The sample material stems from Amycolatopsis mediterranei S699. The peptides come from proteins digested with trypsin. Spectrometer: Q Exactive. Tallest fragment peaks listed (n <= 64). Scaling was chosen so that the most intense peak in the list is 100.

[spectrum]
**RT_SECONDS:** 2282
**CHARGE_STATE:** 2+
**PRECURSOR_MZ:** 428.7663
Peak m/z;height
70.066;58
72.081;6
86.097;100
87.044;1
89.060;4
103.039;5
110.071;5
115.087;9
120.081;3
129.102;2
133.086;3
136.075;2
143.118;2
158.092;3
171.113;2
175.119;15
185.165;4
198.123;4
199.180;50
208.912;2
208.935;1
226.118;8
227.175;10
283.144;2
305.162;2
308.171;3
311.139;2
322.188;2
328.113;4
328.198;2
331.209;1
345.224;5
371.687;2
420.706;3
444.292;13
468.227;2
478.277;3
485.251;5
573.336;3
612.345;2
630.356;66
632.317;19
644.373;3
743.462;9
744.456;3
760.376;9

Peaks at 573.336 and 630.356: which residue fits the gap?
The distance between the peaks is 57.020, which fits the residue mass of glycine (G), 57.021.

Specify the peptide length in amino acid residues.
Residue count: 8.

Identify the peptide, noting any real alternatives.
LLGEVGLR
Probability correct: 0.99

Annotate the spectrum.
{"72.081": "imm(V)", "86.097": "imm(L/I)", "143.118": "int(LG-CO)", "158.092": "y1-NH3", "171.113": "int(LG)", "175.119": "y1", "199.180": "a2", "227.175": "b2", "328.198": "y3-NH3", "345.224": "y3", "444.292": "y4", "573.336": "y5", "612.345": "y6-H2O", "630.356": "y6"}

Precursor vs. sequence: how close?
The expected m/z is 428.7662, making the error +0.3 ppm.

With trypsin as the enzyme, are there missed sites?
Missed cleavages: none.